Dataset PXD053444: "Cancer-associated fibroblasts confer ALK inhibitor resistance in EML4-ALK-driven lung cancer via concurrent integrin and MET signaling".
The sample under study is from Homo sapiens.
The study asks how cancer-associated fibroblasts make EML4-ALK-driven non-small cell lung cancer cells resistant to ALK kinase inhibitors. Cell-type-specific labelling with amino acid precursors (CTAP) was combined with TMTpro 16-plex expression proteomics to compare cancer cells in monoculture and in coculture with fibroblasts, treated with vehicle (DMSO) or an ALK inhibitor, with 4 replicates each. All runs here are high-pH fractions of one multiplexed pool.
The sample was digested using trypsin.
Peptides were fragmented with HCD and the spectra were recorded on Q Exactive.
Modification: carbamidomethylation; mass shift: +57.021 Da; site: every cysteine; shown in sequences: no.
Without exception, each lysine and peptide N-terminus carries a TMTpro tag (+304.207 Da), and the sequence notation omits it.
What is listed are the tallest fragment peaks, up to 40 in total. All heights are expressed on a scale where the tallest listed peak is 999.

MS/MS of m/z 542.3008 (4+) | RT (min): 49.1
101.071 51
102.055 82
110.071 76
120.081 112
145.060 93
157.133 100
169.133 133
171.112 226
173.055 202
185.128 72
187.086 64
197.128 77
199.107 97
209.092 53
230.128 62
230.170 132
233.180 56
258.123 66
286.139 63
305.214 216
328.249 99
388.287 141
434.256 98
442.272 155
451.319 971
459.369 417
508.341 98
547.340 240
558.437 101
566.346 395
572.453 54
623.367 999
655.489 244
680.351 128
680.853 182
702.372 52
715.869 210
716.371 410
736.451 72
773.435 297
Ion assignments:
y1 451.319
y2 566.346
y3 623.367
y4 736.451
b1 442.272
b9^2 680.351
b10^2 715.869
int. GD-CO 145.060
int. LA-CO 157.133
int. LG 171.112
int. GD 173.055
int. LA 185.128
int. LGD 286.139
immonium E 102.055
immonium H 110.071
immonium F 120.081
whole tag 305.214
b9^2+i 680.853
Best hit: HEGFERDLAALGDK
P(correct): 0.90
Precursor mass error: +0.7 ppm; Protein match: Spectrin alpha chain, non-erythrocytic 1 (SPTAN1, Q13813); Residues: 1275-1288; Measured neutral mass: 2165.174 Da